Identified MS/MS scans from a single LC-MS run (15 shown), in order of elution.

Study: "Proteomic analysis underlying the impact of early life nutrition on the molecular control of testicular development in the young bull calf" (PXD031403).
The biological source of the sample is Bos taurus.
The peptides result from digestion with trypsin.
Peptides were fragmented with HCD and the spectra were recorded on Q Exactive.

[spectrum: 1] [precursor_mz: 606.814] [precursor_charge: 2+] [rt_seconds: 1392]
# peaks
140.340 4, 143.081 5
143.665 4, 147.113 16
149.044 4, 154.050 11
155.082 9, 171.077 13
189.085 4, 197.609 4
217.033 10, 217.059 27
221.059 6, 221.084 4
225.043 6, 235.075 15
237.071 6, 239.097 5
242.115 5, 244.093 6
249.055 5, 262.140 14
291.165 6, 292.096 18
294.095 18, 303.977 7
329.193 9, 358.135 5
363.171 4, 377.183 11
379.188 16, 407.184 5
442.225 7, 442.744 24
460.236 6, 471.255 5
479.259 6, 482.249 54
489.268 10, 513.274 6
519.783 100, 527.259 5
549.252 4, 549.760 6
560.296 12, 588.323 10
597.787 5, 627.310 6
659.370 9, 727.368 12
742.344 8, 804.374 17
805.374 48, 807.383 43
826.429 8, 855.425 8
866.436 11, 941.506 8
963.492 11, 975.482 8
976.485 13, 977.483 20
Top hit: SSPGPQVAPTSGK
ID confidence: near certain
Interpreted peaks:
  519.783 y11^2
  442.744 y9^2
  147.113 y1
  560.296 y6
  489.268 y5
  659.370 y7
  941.506 y10
  479.259 internal PGPQV
  291.165 y3
  471.255 y10^2
  242.115 internal SPG

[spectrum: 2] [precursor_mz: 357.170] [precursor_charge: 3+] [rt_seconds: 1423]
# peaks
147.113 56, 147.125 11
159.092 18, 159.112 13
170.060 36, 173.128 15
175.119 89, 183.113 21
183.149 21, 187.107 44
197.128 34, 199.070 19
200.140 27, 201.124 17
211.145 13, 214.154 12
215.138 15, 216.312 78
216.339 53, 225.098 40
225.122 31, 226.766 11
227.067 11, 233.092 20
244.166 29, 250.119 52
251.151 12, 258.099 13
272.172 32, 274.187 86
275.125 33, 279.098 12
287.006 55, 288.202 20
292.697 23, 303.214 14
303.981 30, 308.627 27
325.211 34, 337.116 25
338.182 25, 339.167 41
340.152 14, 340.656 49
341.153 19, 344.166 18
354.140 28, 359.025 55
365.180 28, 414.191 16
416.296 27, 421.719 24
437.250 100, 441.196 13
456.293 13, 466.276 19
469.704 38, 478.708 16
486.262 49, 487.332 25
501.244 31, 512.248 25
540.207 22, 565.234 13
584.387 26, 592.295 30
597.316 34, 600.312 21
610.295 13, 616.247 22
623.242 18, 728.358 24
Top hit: LEDDMYRK
ID confidence: very likely
Interpreted peaks:
  147.113 y1
  469.704 y7-H2O^2
  597.316 y4
  225.122 b2-H2O
  466.276 y3
  478.708 y7^2
  414.191 y6^2
  215.138 a2
  340.152 b3-H2O
  303.214 y2
Probable second peptide in the scan: HHPEDVEPALRK (4+), giving b2 275.125, y3 416.296, y4 487.332, y5 584.387, b5 616.247

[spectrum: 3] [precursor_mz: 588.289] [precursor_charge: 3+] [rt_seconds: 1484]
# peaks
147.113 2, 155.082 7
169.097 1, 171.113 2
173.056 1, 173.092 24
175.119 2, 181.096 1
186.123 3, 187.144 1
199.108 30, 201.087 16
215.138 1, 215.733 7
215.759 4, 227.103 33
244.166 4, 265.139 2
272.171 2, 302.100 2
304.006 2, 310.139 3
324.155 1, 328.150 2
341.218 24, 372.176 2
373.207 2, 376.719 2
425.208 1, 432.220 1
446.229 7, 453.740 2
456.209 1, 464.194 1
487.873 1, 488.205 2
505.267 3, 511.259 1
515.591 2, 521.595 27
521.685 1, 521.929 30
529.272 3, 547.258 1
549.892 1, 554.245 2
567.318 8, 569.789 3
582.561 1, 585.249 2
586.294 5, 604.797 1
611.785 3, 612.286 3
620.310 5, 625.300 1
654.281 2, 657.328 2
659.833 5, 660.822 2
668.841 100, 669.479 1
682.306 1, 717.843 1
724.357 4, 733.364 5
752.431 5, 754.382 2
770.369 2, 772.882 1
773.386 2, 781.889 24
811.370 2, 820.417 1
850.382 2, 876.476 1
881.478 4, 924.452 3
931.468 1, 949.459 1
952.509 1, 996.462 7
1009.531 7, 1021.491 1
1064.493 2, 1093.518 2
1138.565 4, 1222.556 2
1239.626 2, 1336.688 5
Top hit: AEPEPTEGAEGKPEPPK
ID confidence: near certain
Interpreted peaks:
  668.841 y13^2
  227.103 internal EP
  199.108 internal PT
  521.929 y15^3 13C
  521.595 y15^3
  173.092 a2
  341.218 y3
  781.889 y15^2
  201.087 b2
  567.318 y5
  1009.531 y10
  733.364 y14^2
  752.431 y7
  1336.688 y13
  659.833 y13-H2O^2
  620.310 y12^2
  724.357 y14-H2O^2
  1138.565 y11
  881.478 y8
  244.166 y2
  569.789 y11^2
  505.267 y10^2
  310.139 internal EPT-H2O
  186.123 internal GK
  585.249 internal PTEGAE
  328.150 internal EPT
  147.113 y1
  554.245 internal PEPTE
  1239.626 y12
  376.719 y7^2
  773.386 y15-H2O^2 13C
  171.113 y3^2
  181.096 internal PT-H2O
  772.882 y15-H2O^2
  952.509 y9
  324.155 internal PEP
  456.209 internal PTEGA

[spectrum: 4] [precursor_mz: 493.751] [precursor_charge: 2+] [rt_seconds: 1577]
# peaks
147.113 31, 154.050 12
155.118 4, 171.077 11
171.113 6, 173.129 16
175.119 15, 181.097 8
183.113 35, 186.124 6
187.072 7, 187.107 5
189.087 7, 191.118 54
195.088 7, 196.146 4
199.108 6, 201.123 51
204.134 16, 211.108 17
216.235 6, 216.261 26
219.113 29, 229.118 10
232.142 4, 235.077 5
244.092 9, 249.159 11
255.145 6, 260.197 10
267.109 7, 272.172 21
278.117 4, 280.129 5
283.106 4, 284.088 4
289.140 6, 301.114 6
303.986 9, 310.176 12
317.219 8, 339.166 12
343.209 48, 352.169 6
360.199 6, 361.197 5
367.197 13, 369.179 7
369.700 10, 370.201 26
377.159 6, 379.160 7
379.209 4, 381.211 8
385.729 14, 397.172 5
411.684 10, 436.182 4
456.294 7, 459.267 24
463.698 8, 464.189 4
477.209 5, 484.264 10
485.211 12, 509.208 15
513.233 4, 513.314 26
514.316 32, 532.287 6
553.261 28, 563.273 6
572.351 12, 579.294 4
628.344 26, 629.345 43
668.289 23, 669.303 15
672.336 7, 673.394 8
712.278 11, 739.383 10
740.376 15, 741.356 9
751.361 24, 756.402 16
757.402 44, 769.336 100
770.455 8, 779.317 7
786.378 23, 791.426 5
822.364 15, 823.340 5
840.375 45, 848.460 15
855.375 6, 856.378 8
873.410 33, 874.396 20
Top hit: LSNYQAYK
ID confidence: near certain
Interpreted peaks:
  201.123 b2
  183.113 b2-H2O
  873.410 y7
  147.113 y1
  786.378 y6
  173.129 a2
  310.176 y2
  856.378 y7-NH3
  381.211 y3
  672.336 y5
  477.209 internal NYQA

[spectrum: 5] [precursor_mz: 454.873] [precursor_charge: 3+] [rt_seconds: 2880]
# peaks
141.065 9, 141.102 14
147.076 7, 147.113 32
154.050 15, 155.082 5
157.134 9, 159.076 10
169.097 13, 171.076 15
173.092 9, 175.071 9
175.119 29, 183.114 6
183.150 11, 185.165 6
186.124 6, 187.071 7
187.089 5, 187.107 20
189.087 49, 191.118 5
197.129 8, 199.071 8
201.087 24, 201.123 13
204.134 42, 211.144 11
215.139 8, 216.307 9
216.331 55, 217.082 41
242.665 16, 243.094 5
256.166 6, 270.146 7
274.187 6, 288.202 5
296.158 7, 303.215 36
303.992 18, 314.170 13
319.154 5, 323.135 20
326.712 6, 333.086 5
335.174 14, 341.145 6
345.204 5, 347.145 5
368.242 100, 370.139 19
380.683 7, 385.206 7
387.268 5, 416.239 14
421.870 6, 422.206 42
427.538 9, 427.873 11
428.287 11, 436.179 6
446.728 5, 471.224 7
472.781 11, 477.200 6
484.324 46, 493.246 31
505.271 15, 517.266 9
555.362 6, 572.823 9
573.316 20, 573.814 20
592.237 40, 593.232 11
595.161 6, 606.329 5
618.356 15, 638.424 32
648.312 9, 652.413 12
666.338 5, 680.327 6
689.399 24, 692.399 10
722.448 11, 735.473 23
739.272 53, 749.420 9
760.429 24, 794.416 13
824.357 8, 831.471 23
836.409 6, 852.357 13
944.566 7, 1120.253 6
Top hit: EDLHDM(ox)LASMGK
ID confidence: near certain
Interpreted peaks:
  739.272 b6-H2O
  204.134 y2
  422.206 y4
  217.082 a2
  592.237 b5-H2O
  147.113 y1
  493.246 y5
  187.107 y2-NH3
  370.139 b6-H2O^2
  335.174 y3
  852.357 b7-H2O
  186.124 y2-H2O
  606.329 y6
Probable second peptide in the scan: SEAELAAALSDKR (3+), giving y1 175.119, y2 303.215, y4 505.271, y5 618.356, y6 689.399, y7 760.429, y8 831.471

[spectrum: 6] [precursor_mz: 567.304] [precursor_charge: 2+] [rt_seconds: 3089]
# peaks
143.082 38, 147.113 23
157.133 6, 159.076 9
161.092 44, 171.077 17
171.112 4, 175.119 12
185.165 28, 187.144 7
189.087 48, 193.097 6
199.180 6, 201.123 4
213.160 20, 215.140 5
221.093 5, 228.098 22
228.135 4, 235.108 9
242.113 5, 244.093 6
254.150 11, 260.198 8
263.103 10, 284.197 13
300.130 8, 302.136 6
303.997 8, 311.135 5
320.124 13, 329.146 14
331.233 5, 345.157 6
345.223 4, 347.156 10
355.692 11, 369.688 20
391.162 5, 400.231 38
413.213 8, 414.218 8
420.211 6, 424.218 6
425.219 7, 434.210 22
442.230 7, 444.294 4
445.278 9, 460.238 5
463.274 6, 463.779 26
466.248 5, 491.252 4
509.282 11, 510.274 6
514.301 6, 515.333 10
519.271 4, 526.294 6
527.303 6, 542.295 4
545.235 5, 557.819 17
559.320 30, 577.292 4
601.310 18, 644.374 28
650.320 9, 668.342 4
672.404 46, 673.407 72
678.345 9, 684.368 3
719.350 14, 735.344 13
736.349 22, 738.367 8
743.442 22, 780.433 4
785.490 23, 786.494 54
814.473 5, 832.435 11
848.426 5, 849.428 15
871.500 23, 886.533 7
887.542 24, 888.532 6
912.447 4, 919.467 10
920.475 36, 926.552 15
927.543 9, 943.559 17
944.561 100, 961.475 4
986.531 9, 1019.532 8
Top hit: FDGAVEAVAVR
ID confidence: very likely
Interpreted peaks:
  644.374 y6
  871.500 y9
  743.442 y7
  320.124 b3
  175.119 y1
  515.333 y5
  263.103 b2
  986.531 y10
  235.108 a2
  391.162 b4
  814.473 y8
  345.223 y3
  444.294 y4
Probable second peptide in the scan: ARFPEHELGFDPQR (3+), giving y3 400.231, b5 601.310, y6 719.350, b6 738.367, y7 832.435, y8 961.475

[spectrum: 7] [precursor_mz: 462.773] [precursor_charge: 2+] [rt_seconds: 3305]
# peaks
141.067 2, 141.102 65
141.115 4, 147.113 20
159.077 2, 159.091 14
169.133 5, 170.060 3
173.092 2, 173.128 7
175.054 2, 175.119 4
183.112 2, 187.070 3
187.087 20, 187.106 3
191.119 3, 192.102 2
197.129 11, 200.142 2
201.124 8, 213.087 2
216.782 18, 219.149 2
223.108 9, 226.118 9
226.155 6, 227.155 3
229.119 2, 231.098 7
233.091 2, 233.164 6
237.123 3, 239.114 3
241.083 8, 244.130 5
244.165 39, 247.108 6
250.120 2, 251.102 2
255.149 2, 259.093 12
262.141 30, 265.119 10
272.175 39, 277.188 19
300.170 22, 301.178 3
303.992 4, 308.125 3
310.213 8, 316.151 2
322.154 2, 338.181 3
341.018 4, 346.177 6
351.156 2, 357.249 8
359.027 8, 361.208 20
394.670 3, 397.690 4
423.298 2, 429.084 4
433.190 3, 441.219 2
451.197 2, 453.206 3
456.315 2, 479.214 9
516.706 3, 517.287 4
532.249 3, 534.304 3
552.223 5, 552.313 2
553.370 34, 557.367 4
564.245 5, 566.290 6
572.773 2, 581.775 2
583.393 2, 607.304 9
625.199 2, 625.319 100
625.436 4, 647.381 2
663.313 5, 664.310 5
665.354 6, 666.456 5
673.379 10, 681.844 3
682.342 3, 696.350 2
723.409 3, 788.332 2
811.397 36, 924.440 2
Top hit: EEIPVIPK
ID confidence: near certain
Interpreted peaks:
  244.165 y2
  553.370 y5
  147.113 y1
  277.188 y5^2
  259.093 b2
  357.249 y3
  241.083 b2-H2O
  231.098 a2
  226.155 y2-H2O
  666.456 y6
  456.315 y4

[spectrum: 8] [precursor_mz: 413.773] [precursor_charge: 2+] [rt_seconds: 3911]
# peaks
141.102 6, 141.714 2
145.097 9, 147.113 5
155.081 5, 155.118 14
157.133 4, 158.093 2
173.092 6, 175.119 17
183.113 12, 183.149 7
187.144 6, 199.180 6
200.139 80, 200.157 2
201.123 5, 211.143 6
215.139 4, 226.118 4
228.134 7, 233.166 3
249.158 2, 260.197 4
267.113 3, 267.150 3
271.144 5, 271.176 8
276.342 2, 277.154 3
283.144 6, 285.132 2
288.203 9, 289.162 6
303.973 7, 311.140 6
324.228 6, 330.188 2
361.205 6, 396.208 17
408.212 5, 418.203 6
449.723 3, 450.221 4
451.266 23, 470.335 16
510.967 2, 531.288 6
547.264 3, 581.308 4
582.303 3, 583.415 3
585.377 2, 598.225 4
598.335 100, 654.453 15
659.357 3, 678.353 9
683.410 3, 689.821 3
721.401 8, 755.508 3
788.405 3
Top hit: ATALPLLK
ID confidence: very likely
Interpreted peaks:
  470.335 y4
  654.453 y6
  145.097 a2
  173.092 b2
  147.113 y1
  155.081 b2-H2O
  226.118 b3-H2O
  260.197 y2
  583.415 y5
  755.508 y7

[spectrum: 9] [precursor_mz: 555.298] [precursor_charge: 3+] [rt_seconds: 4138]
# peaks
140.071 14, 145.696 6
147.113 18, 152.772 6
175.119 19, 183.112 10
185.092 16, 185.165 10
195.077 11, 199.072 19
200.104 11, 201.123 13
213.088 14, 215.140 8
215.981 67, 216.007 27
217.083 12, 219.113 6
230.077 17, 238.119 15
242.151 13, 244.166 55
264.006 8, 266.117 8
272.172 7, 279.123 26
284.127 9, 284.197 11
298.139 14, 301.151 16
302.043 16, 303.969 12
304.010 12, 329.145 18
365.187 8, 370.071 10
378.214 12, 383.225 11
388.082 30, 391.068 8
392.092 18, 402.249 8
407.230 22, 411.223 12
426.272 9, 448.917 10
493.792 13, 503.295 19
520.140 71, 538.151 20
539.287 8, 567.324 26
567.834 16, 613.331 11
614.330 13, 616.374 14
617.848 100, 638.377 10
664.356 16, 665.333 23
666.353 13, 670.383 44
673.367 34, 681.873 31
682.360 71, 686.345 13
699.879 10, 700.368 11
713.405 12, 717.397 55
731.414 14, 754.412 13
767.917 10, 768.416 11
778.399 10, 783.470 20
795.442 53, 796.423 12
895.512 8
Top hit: ETAQTFRVDLNTLR
ID confidence: near certain
Interpreted peaks:
  617.848 y10^2
  717.397 y12^2
  673.367 y11-NH3^2
  681.873 y11^2
  567.324 y9^2
  407.230 y7-NH3^2
  503.295 y4
  175.119 y1
  301.151 internal TAQ
  731.414 y6
  616.374 y5
  213.088 b2-H2O
  493.792 y8^2
  713.405 y6-H2O
  768.416 y13^2 13C
  767.917 y13^2
  284.127 b3-H2O

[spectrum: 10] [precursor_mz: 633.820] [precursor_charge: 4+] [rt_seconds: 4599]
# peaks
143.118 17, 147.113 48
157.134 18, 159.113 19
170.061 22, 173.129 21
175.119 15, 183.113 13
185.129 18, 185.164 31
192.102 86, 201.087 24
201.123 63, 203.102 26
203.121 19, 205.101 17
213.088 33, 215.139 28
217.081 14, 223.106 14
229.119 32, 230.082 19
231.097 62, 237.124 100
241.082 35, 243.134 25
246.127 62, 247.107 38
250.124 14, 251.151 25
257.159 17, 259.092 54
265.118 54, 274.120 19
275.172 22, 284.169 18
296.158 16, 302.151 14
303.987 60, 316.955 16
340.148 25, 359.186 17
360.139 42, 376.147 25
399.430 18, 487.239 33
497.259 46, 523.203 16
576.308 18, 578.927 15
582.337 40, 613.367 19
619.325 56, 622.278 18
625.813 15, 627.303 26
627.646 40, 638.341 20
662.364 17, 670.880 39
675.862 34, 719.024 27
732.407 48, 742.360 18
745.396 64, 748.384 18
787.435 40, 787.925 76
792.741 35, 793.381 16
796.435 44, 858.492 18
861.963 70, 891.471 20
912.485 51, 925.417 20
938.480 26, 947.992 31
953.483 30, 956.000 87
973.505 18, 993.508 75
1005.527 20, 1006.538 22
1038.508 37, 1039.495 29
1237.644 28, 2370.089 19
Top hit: YTEEVSTMQLIHQNIYGHLQK
ID confidence: near certain
Interpreted peaks:
  237.124 a2
  956.000 y16^2
  787.925 y13-NH3^2
  861.963 y14^2
  745.396 y6
  619.325 y10^2
  265.118 b2
  912.485 y15^2
  732.407 y12^2
  147.113 y1
  796.435 y13^2
  360.139 internal TEE
  582.337 y5
  247.107 b2-H2O
  675.862 y11^2
  1237.644 y10
  376.147 b3-H2O
  275.172 y2
  1005.527 y17^2
  622.278 b5
  858.492 y7
  257.159 y2-H2O
  523.203 b4

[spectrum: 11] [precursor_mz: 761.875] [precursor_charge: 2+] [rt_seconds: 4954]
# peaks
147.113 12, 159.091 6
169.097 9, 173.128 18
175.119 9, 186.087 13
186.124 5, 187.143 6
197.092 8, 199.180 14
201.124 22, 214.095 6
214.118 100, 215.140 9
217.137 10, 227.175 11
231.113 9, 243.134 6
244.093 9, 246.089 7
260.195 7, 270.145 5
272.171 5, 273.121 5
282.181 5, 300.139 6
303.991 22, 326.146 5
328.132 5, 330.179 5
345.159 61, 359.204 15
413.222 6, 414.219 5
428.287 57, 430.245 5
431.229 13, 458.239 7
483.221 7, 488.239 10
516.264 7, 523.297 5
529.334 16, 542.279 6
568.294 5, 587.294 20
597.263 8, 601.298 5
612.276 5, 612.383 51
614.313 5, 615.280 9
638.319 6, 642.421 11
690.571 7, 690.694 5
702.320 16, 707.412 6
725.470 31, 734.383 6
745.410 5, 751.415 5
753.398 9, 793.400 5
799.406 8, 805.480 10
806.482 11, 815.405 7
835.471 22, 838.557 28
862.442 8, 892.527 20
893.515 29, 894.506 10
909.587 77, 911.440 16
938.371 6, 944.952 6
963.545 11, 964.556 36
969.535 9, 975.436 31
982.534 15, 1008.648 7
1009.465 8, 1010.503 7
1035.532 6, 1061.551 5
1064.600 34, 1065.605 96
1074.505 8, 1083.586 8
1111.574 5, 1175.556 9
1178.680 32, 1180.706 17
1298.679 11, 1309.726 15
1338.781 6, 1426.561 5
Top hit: SIFTVC(cam)LDAPM(ox)PR
ID confidence: very likely
Interpreted peaks:
  975.436 y8
  201.124 b2
  587.294 y5
  173.128 a2
  911.440 y8-CH4SO
  702.320 y6
  431.229 b4-H2O
  175.119 y1
  1175.556 y10
  1074.505 y9
  815.405 y7
  516.264 y4
  1010.503 y9-CH4SO
  330.179 b3-H2O
  523.297 y5-CH4SO
  272.171 y2
Probable second peptide in the scan: VNMITASYITPALK (2+), giving y1 147.113, b2 214.118, y2 260.195, b3 345.159, y4 428.287, y5 529.334, y6 642.421, y7 805.480, y9 963.545, y10 1064.600

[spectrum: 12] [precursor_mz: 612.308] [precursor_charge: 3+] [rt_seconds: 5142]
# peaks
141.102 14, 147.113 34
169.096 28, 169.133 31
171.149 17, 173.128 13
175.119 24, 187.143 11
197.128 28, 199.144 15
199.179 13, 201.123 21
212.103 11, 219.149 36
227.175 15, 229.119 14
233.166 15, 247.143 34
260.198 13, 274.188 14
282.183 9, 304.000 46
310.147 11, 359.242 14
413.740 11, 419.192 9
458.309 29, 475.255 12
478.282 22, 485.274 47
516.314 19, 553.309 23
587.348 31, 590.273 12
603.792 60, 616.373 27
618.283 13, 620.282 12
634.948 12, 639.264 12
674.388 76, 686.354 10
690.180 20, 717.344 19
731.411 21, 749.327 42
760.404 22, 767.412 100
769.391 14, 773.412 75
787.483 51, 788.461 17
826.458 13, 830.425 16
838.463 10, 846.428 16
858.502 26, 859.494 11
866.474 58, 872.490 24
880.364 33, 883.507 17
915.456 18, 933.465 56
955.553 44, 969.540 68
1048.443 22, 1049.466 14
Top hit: AHTFYEMPALSAEIVR
ID confidence: near certain
Interpreted peaks:
  674.388 y6
  955.553 y9
  749.327 b6
  880.364 b7
  587.348 y5
  858.502 y8
  175.119 y1
  478.282 y9^2
  1048.443 b9
  516.314 y4
  274.188 y2
  620.282 b5
  310.147 b3
  282.183 internal PAL

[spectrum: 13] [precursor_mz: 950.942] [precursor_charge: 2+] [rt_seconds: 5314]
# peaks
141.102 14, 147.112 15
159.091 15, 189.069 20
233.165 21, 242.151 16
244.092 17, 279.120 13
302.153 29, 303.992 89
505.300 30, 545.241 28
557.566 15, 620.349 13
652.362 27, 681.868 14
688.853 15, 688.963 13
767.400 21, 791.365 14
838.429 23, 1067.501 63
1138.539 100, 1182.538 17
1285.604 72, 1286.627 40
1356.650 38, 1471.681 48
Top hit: MGIQDAFADNADFSGLTK
ID confidence: near certain
Interpreted peaks:
  1138.539 y11
  1285.604 y12
  1067.501 y10
  1471.681 y14
  1356.650 y13
  505.300 y5
  302.153 b3
  545.241 b5
  652.362 y6
  838.429 y8
  767.400 y7
  189.069 b2
  244.092 internal QD
  242.151 internal IQ
  147.112 y1
  791.365 y15-H2O^2

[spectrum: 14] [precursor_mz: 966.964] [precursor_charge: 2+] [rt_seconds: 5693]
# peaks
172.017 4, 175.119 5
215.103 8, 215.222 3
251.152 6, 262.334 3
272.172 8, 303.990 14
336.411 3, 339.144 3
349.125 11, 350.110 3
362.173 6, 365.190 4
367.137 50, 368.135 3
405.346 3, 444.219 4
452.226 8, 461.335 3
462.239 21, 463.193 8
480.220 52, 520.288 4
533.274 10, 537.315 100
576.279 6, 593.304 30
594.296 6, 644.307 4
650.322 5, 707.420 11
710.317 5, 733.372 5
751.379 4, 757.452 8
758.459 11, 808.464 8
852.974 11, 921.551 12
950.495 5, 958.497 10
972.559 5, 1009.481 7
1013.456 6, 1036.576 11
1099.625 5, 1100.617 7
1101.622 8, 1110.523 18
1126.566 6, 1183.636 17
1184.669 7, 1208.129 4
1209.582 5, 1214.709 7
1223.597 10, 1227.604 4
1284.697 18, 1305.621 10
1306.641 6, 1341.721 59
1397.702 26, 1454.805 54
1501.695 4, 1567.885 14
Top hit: DVFANYLTSNFQAPSMK
ID confidence: very likely
Interpreted peaks:
  462.239 y4
  1110.523 y10
  533.274 y5
  215.103 b2
  1009.481 y9
  362.173 b3
  710.317 b6
  644.307 y6-NH3
  365.190 y3
Probable second peptide in the scan: DNHLLGTFDLTGIPPAPR (2+), giving y1 175.119, y2 272.172, b3 367.137, b4 480.220, y5 537.315, b5 593.304, y7 707.420, b7 751.379, y9 921.551, y10 1036.576, b11 1227.604, y12 1284.697, y13 1341.721, b13 1397.702, y14 1454.805, y15 1567.885

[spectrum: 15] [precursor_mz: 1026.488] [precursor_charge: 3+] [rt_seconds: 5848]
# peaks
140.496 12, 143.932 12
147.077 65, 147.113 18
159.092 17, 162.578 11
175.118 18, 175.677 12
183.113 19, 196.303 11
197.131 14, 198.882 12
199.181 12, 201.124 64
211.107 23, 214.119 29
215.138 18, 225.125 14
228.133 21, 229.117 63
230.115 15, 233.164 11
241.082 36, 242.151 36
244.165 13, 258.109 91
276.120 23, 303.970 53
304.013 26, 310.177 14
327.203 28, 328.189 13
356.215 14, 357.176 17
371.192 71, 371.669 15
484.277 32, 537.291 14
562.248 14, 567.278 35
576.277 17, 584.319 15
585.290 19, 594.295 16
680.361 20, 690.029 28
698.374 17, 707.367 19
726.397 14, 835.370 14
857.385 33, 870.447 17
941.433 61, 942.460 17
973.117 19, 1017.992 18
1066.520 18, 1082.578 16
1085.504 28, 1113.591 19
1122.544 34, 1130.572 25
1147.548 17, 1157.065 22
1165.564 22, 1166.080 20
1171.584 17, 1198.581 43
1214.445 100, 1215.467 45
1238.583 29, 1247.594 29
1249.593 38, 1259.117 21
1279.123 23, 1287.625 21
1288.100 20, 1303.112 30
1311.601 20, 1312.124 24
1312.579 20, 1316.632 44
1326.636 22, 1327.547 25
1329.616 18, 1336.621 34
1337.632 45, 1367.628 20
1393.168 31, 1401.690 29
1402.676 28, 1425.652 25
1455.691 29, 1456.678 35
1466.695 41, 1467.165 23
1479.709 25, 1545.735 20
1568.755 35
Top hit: EVVQELIDEYHAATRPDYISWGTQEQ
ID confidence: very likely
Interpreted peaks:
  258.109 y2-H2O
  371.192 internal QEL
  147.077 y1
  201.124 a2
  229.117 b2
  1337.632 b23^2
  1249.593 b21-H2O^2
  567.278 b5-H2O
  484.277 internal QELI
  1393.168 b24-NH3^2
  1303.112 y22-NH3^2
  1401.690 b24^2
  1238.583 y21-NH3^2
  327.203 internal VVQ
  1479.709 y12
  211.107 b2-H2O
  276.120 y2
  1165.564 b20^2
  1157.065 b20-NH3^2
  1311.601 y22^2
  680.361 b6-H2O
  585.290 b5
  357.176 internal VQE
  698.374 b6
  159.092 imm W
  310.177 b3-H2O
  835.370 y7
  562.248 y5
  328.189 b3